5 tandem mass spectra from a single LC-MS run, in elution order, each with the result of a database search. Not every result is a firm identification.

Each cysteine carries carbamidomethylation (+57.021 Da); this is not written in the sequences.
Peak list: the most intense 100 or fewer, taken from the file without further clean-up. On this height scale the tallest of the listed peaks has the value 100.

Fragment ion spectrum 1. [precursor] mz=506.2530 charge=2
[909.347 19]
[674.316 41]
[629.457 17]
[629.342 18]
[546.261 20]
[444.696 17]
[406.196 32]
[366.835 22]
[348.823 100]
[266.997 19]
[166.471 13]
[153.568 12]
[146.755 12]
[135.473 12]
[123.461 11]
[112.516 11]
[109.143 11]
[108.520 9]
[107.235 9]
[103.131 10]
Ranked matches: not identified

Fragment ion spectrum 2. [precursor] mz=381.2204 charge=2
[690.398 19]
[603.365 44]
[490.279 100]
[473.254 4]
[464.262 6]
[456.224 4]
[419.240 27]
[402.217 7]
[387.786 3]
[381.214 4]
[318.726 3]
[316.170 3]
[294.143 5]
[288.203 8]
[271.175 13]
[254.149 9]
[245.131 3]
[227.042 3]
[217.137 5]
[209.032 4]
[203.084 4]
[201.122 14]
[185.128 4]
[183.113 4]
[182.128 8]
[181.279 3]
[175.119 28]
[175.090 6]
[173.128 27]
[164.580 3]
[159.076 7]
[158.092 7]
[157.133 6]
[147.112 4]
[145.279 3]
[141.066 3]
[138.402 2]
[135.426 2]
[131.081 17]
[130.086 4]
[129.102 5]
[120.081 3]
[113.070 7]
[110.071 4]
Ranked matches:
1) ASLAMLR - 0.98
Bond coverage: 6 of 6 | Stretches of unproven order: none
Peak annotations: 175.12 (y1+ +R), 288.20 (y2+ +L), 419.24 (y3+ +M), 490.28 (y4+ +A), 603.37 (y5+ +L), 690.40 (y6+ +S), 159.08 (b2+ +AS), 158.09 (y1-NH3+), 271.18 (y2-NH3+), 402.22 (y3-NH3+), 473.25 (y4-NH3+), 141.07 (b2-H2O+), 254.15 (b3-H2O+), 456.22 (b5-H2O+), 131.08 (a2+), 157.13 (internal LA-CO), 173.13 (internal SL-CO), 175.09 (internal AM-CO), 183.11 (internal SL-H2O), 185.13 (internal LA), 201.12 (internal SL), 203.08 (internal AM), 217.14 (internal ML-CO), 245.13 (internal ML), 316.17 (internal LAM)

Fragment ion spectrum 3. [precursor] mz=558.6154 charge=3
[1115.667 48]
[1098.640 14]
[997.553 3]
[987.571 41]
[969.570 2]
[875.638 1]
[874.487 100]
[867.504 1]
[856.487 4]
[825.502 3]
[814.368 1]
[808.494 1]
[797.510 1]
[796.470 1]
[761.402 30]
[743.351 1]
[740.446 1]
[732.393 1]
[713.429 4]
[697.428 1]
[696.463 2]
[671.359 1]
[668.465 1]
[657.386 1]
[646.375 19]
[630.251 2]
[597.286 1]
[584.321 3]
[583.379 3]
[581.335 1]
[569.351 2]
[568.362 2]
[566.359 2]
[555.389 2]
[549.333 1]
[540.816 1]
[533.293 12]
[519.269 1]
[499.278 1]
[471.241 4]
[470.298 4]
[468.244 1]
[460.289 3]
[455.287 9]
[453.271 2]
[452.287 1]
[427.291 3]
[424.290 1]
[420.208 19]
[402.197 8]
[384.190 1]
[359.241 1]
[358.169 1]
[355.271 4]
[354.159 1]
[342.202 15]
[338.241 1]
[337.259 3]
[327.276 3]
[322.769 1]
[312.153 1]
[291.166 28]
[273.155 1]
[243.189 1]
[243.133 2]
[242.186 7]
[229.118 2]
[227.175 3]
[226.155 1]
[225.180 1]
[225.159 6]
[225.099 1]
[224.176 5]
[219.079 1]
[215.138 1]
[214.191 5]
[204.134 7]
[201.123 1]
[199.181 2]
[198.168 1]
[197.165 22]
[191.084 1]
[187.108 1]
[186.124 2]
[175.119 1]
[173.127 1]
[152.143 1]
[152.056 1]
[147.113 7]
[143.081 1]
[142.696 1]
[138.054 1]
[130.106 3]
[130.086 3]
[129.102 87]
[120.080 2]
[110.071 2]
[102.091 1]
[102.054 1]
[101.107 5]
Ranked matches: no peptide assigned

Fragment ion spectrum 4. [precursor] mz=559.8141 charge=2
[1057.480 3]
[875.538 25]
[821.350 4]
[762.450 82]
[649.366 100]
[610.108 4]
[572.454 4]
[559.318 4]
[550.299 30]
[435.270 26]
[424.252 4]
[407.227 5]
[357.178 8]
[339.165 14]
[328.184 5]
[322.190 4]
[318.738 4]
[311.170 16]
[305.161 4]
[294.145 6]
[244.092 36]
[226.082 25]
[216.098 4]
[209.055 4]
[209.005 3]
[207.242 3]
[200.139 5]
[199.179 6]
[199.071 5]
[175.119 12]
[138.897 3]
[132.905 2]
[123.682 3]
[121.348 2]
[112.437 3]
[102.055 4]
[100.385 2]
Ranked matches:
1) GDALLDVLFR - 0.70
Peak annotations: 175.12 (y1+ +R), 322.19 (y2+ +F), 435.27 (y3+ +L), 649.37 (y5+ +DV), 762.45 (y6+ +L), 875.54 (y7+ +L), 244.09 (b3+ +GDA), 357.18 (b4+ +L), 305.16 (y2-NH3+), 226.08 (b3-H2O+), 339.17 (b4-H2O+), 216.10 (a3+), 328.18 (internal LDV)

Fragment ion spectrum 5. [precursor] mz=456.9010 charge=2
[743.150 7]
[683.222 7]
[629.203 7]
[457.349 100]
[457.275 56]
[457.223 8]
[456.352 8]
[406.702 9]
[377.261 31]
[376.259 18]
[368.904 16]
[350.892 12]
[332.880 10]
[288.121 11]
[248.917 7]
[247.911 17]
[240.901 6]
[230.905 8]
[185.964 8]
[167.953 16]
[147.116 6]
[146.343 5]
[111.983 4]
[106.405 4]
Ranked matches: unidentified

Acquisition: Cell lysate digested and fractionated offline (about 48 fractions); fractions analysed by LC-MS/MS on an Orbitrap Fusion Lumos, processed with MaxQuant. Enzyme used for proteolysis: trypsin. Instrument of acquisition: Orbitrap Fusion Lumos.